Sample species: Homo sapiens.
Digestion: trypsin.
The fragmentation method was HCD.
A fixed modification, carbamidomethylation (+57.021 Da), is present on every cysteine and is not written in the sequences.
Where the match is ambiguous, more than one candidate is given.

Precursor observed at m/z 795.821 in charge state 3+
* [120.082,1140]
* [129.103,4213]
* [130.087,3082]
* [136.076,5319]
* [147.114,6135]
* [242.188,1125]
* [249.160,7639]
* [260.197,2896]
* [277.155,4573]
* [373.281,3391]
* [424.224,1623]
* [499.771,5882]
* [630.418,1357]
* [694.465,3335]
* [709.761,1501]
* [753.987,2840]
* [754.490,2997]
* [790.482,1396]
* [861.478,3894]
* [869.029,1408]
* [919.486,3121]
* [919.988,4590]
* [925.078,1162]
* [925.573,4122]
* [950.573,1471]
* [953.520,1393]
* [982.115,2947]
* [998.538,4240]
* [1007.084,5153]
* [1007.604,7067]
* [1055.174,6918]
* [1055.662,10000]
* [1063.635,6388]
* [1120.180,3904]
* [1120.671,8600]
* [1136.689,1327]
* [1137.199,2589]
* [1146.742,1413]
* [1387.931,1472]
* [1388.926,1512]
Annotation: 147.114 -> y1 +K, 260.197 -> y2 +I, 373.281 -> y3 +I, 861.478 -> y7, 998.538 -> y8 +H, 499.771 -> y8²⁺, 925.078 -> y15²⁺, 1136.689 -> y18²⁺ +YFL, 277.155 -> b2 +IY, 424.224 -> b3 +F, 1146.742 -> b9, 630.418 -> b10²⁺ +I, 1387.931 -> b11 +K, 694.465 -> b11²⁺, 1007.084 -> b16²⁺, 1063.635 -> b17²⁺ +I, 1120.180 -> b18²⁺ +I, 129.103 -> y1-H2O, 130.087 -> y1-NH3, 242.188 -> y2-H2O, 753.987 -> b12-H2O²⁺, 754.490 -> b12-NH3²⁺, 249.160 -> a2, 120.082 -> imm(F), 136.076 -> imm(Y), 1137.199 -> y18²⁺+i, 1388.926 -> b11+i
Peptide: IYFLLVRIKIKHMEIDIIK
Estimated confidence: 0.99
Not ruled out: none
Elemental formula: C115H193N27O25S | Calculated mass: 2384.4382 Da | Intensity explained: 62% | Cleavages seen: 11 of 18 | From protein: Vacuolar protein sorting-associated protein 26B (VPS26B, Q4G0F5) | Protein positions: 193-211 | Species: Homo sapiens | Precursor neutral mass: 2384.441 Da